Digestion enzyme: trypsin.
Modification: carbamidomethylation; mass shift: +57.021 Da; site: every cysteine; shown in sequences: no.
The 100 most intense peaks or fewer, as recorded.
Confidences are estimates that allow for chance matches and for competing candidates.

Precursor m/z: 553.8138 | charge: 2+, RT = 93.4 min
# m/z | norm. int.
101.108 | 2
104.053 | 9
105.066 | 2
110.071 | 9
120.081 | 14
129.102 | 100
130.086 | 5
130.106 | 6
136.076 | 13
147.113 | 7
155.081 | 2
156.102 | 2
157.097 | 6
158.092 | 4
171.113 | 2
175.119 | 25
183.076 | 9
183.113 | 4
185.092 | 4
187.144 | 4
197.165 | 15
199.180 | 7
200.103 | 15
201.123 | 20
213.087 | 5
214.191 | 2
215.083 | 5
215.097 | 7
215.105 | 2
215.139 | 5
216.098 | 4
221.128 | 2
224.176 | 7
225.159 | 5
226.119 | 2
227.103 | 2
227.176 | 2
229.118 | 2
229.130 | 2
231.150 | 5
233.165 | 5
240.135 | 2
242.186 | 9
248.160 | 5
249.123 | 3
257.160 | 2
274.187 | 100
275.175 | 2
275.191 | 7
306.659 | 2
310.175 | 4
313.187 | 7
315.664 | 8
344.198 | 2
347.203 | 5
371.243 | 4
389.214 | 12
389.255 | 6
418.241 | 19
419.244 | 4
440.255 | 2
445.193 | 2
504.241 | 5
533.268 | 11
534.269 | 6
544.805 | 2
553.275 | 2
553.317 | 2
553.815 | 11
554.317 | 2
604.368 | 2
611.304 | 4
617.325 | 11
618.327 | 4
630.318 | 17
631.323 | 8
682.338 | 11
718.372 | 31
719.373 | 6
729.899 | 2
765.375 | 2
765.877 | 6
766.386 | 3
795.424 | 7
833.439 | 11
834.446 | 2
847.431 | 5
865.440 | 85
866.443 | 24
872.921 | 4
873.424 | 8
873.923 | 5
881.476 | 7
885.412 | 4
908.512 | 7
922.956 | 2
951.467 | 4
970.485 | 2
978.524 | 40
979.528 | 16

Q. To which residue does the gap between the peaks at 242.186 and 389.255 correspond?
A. The observed gap, 147.069, agrees with the residue mass of phenylalanine (F), 147.068.

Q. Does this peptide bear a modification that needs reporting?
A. No, none to report.

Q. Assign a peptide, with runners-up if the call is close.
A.
1) KLFTLDDVR | 0.99

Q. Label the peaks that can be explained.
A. 175.12 y(1), 274.19 y(2), 389.21 y(3), 504.24 y(4), 617.33 y(5), 718.37 y(6), 865.44 y(7), 978.52 y(8), 242.19 b(2), 389.26 b(3), 833.44 b(7), 158.09 y(1)-17, 257.16 y(2)-17, 847.43 y(7)-18, 224.18 b(2)-18, 225.16 b(2)-17, 371.24 b(3)-18, 101.11 a(1), 214.19 a(2), 544.81 p-18^2, 553.82 p^2, 187.14 int. TL-28, 201.12 int. LD-28, 215.14 int. TL, 221.13 int. FT-28, 229.12 int. LD, 249.12 int. FT, 445.19 int. TLDD, 120.08 Imm-F, 275.19 y(2) isotope, 554.32 p^2 isotope, 618.33 y(5) isotope, 719.37 y(6) isotope, 834.45 b(7) isotope, 866.44 y(7) isotope, 979.53 y(8) isotope

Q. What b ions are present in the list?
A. b2, b3 and b7.